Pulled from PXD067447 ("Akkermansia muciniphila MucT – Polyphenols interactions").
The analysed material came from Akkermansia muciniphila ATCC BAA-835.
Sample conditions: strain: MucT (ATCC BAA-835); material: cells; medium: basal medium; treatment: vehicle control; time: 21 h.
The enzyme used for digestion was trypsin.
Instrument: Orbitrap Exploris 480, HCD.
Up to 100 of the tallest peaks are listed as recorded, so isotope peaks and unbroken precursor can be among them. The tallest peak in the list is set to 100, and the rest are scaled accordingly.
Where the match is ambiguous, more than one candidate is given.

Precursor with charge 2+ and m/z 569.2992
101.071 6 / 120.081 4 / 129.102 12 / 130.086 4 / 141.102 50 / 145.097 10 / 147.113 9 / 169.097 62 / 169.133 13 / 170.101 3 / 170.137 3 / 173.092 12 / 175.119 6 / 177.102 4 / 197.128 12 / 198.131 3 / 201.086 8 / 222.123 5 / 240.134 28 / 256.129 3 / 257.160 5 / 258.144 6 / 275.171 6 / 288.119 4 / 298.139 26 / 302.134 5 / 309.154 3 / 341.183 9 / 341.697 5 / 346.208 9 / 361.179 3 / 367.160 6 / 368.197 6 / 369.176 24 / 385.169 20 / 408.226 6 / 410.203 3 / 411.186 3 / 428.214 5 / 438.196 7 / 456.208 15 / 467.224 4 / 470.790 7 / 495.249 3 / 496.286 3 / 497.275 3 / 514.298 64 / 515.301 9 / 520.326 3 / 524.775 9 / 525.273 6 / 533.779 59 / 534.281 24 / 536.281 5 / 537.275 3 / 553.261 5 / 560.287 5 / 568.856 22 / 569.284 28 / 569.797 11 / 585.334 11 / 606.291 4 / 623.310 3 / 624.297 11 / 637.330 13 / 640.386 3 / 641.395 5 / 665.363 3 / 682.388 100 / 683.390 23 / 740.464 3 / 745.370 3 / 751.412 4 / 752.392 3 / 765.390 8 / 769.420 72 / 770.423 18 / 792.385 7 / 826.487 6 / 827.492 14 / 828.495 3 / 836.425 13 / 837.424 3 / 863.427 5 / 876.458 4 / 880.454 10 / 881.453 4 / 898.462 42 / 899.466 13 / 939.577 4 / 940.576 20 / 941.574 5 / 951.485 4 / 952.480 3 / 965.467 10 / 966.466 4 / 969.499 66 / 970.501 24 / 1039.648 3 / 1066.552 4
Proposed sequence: APAESPAPAAQK (99%)
Calculated monoisotopic mass: 1136.5826 Da
Precursor error: +1.1 ppm
Matched intensity: 77%
Bond coverage: 10 of 11
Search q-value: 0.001
Peak assignments:
mz,ion
682.388,y7
769.420,y8
969.499,y10
514.298,y5
169.097,b2
533.779,y11++
141.102,a2
898.462,y9
240.134,b3
298.139,int. PAE
534.281,y11++ M+1
970.501,y10 M+1
369.176,b4
683.390,y7 M+1
385.169,int. PAES
770.423,y8 M+1
456.208,b5
899.466,y9 M+1
129.102,y1-H2O
173.092,int. AE-CO
585.334,y6
624.297,b7
880.454,y9-H2O
515.301,y5 M+1
147.113,y1
524.775,y11-H2O++
346.208,y3
341.183,a4
201.086,int. AE
438.196,b5-H2O
792.385,b9
101.071,imm Q
275.171,y2
525.273,y11-H2O++ M+1
258.144,y2-NH3
408.226,int. PAPAA
257.160,y2-H2O
428.214,a5
536.281,int. PAPAAQ
222.123,b3-H2O
863.427,b10
553.261,b6
341.697,y7++
560.287,p-H2O++
1066.552,y11
130.086,y1-NH3
288.119,int. AES
881.453,y9-H2O M+1
751.412,y8-H2O
951.485,y10-H2O
606.291,b7-H2O
497.275,y5-NH3
170.101,b2 M+1
952.480,y10-H2O M+1
752.392,y8-NH3
665.363,y7-NH3
256.129,int. SPA